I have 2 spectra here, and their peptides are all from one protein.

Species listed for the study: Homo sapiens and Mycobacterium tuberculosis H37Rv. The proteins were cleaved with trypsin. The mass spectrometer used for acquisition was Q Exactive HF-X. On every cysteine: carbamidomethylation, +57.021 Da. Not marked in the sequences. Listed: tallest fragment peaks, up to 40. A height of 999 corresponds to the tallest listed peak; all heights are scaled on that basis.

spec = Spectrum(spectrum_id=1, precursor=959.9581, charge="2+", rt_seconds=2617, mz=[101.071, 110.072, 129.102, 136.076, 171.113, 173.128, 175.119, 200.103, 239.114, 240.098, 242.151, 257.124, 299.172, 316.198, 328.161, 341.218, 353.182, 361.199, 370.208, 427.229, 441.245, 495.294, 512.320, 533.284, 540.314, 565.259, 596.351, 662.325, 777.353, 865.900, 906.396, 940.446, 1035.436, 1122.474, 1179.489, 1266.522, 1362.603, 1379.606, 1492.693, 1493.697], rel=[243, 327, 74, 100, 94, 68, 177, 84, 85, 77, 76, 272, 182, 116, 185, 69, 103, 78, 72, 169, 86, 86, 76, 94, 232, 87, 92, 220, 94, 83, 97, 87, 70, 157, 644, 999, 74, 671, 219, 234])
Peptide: VAQQLLSGSEEDETAWR
Chance of being right: 0.99
Next best: none in contention
Peak identities: 101.071 is imm(Q), 171.113 is b2, 175.119 is y1, 200.103 is AQ internal, 242.151 is QL internal, 257.124 is QQ internal, 299.172 is b3, 328.161 is AQQ internal, 361.199 is y2, 370.208 is QQL internal, 427.229 is b4, 441.245 is AQQL internal, 512.320 is a5, 533.284 is y4, 540.314 is b5, 662.325 is y5, 777.353 is y6, 865.900 is y15-18^2, 906.396 is y7, 1035.436 is y8, 1122.474 is y9, 1179.489 is y10, 1266.522 is y11, 1379.606 is y12, 1492.693 is y13, 1493.697 is y13 M+1

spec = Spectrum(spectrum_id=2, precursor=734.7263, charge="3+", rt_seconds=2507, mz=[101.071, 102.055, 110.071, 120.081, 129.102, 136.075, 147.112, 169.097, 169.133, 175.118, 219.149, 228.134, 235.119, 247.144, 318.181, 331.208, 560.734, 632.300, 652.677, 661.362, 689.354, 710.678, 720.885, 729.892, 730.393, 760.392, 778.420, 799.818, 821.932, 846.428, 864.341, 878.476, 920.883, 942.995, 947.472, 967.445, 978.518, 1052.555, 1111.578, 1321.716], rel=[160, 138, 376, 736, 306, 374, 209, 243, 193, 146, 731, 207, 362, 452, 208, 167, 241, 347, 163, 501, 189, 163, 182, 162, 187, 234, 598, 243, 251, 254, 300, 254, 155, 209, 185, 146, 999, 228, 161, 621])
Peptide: VFAELSPHPLLTHAVEQTGR
Chance of being right: 0.99
Next best: none in contention
Peak identities: 101.071 is imm(Q), 102.055 is imm(E), 110.071 is imm(H), 120.081 is imm(F), 175.118 is y1, 219.149 is a2, 235.119 is PH internal, 247.144 is b2, 318.181 is b3, 652.677 is y18^3, 661.362 is y12^2, 689.354 is y6, 720.885 is y13-18^2, 729.892 is y13^2, 730.393 is y13^2 M+1, 760.392 is y7, 778.420 is y14^2, 821.932 is y15^2, 878.476 is y16^2, 942.995 is y17^2, 1111.578 is y10, 1321.716 is y12
Looks chimeric with: LDHSEHAGSGEFSDEELM(ox)TITADDVGR (4+, m/z 734.32): 331.208 is y3, 632.300 is y6, 846.428 is y8, 947.472 is y9

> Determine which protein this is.
Probable multifunctional mycocerosic acid synthase membrane-associated Mas (mas, I6Y231, Mycobacterium tuberculosis).